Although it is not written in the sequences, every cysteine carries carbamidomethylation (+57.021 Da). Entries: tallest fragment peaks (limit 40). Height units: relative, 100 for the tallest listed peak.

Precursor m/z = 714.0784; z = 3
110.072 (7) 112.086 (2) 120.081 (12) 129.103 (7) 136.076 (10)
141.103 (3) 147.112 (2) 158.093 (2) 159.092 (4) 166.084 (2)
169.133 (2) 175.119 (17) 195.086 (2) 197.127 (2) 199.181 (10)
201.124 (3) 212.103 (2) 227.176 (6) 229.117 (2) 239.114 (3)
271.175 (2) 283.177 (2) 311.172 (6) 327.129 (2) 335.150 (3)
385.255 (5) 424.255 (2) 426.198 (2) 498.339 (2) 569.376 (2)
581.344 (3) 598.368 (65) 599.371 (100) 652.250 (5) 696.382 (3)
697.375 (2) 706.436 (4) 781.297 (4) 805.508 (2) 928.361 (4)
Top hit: LIIWDSYTTNKVHAIPLR, probability 90%
Chemical formula: C100H158N26O26
Calculated mass: 2139.1841 Da
Mass error: +13.7 ppm
Intensity explained: 23%
Fragment matches: y1 at 175.119 | y3 at 385.255 | y4 at 498.339 | y5 at 569.376 | y6 at 706.436 | y7 at 805.508 | b2 at 227.176 | y1-NH3 at 158.093 | y2-NH3 at 271.175 | a2 at 199.181 | immonium H at 110.072 | immonium R-NH3 at 112.086 | immonium Y at 136.076 | immonium W at 159.092

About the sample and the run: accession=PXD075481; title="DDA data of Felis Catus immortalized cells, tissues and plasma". In terms of species, the sample is from Felis catus. Conditions of this sample: material: brain tissue; health: healthy. The protein sample was treated with trypsin for digestion. Instrument and fragmentation method: Q Exactive HF, HCD.